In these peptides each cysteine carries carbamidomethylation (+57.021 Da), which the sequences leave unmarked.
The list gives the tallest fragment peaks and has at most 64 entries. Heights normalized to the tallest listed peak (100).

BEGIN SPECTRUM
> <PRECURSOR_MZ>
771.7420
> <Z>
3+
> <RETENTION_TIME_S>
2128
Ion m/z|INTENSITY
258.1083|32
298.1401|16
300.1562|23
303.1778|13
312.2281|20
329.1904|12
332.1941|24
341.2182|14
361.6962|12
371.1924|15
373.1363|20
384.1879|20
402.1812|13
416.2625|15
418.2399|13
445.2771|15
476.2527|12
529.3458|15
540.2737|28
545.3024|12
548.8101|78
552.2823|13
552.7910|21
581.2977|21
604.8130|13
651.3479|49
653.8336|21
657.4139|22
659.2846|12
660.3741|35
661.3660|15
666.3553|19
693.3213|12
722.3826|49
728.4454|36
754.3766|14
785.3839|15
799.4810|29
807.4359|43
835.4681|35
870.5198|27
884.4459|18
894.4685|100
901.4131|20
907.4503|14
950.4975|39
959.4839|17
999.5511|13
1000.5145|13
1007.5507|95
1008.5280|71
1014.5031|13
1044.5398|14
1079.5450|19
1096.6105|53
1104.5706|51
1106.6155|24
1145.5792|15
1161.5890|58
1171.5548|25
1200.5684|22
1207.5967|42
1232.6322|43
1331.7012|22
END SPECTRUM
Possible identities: {"TPNAPAVALDEQVLSFSQLNAK": "98%"}
Mods: none
Chemical formula: C102H165N27O34
Calculated monoisotopic mass: 2312.2012 Da
Error: +1.3 ppm
Explained intensity: 40%
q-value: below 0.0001
Protein: Non-ribosomal peptide synthetase/polyketide synthase (MXAN_3779, Q1D5W2)
Residues: 12371-12392
Organism: Myxococcus xanthus
Residues the ladder does not order: T1-A4, P5-A6, S17-Q18, N20-K22
Peak annotations: y8 (894.4685), y9 (1007.5507), b7 (651.3479), b8 (722.3826), y7 (807.4359), b12 (1207.5967), b10 (950.4975), y6 (660.3741), b9 (835.4681), y3 (332.1941), y10 (1106.6155), int(ALD) (300.1562), b4 (384.1879), int(DEQ) (373.1363), b11 (1079.5450), y4 (445.2771), int(QVL) (341.2182), b6 (552.2823), int(FSQL) (476.2527), y10-NH3++ (545.3024)

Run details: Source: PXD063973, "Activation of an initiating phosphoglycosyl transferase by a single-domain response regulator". Sampled organism(s): Myxococcus xanthus DK 1622. Conditions of this sample: strain: DK1622 background; material: cells. Proteolytic enzyme: trypsin. How were the spectra acquired? On Orbitrap Exploris 480, using HCD.